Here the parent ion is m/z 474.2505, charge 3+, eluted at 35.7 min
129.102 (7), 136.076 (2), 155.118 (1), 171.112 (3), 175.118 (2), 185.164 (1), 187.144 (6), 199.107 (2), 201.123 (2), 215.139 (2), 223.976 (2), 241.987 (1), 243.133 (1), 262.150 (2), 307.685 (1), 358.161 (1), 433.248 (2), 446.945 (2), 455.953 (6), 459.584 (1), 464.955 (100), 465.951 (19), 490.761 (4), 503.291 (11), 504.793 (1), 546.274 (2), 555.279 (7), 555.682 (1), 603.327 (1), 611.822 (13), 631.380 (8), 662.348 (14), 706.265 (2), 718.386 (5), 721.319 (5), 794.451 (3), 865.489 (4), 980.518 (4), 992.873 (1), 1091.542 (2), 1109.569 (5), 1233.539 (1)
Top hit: PTIEDAYKTQVR
How sure: 0.99
Modified residues: none
Monoisotopic mass: 1419.7358 Da
Bond coverage: 9 of 11
Source protein: GTP-binding protein Rit2 (RIT2, Q99578)
Observed mass: 1419.730 Da
Residues the ladder does not order: T9-V11
Marked peaks:
662.348: y11(2+)
611.822: y10(2+)
503.291: y4
631.380: y5
555.279: y9(2+)
1109.569: y9
490.761: y8(2+)
865.489: y7
980.518: y8
794.451: y6
171.112: a2
136.076: imm Y
199.107: b2
546.274: y9-H2O(2+)
175.118: y1
433.248: y7(2+)
1091.542: y9-H2O
307.685: y5-NH3(2+)
358.161: int(IED)

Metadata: Species sampled: Homo sapiens. Fragmentation used: HCD.